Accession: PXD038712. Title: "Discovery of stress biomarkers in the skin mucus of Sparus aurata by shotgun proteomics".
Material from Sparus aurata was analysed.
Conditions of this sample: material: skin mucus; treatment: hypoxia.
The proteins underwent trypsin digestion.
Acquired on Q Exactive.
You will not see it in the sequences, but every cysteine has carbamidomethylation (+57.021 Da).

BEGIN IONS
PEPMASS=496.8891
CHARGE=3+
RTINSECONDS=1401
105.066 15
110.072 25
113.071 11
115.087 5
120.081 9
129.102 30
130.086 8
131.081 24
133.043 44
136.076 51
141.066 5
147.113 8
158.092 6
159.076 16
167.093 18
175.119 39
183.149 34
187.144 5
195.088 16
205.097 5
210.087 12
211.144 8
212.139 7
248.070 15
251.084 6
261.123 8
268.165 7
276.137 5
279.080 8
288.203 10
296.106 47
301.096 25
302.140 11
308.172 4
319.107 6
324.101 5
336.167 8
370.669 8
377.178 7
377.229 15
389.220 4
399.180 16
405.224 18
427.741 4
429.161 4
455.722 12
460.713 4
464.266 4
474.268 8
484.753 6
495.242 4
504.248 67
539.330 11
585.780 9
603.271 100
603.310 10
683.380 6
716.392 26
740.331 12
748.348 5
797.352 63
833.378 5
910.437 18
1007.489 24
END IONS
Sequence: ASCYPIGHPESDR (confidence 99%)
Chemical formula: C62H93N19O22S
Precursor error: -0.6 ppm
Share of listed intensity explained: 75%
Source protein: Poly [ADP-ribose] polymerase (LOC115575854, A0A671XFD2)
Precursor neutral mass: 1487.645 Da
Residues whose order the peaks leave open: A1-S2, P9-E10, S11-D12
Peak assignments: 175.119 y1, 377.178 y3, 603.271 y5, 302.140 y5++, 740.331 y6, 370.669 y6++, 797.352 y7, 399.180 y7++, 910.437 y8, 455.722 y8++, 1007.489 y9, 504.248 y9++, 585.780 y10++, 159.076 b2, 319.107 b3, 158.092 y1-NH3, 495.242 y9-H2O++, 141.066 b2-H2O, 301.096 b3-H2O, 131.081 a2, 167.093 internal-GH-CO, 183.149 internal-PI-CO, 195.088 internal-GH, 211.144 internal-PI, 248.070 internal-SC, 261.123 internal-YP, 268.165 internal-PIG, 296.106 internal-CY-CO, 308.172 internal-IGH, 324.101 internal-CY, 405.224 internal-PIGH, 429.161 internal-PESD, 110.072 imm. H, 133.043 imm. C(cam), 136.076 imm. Y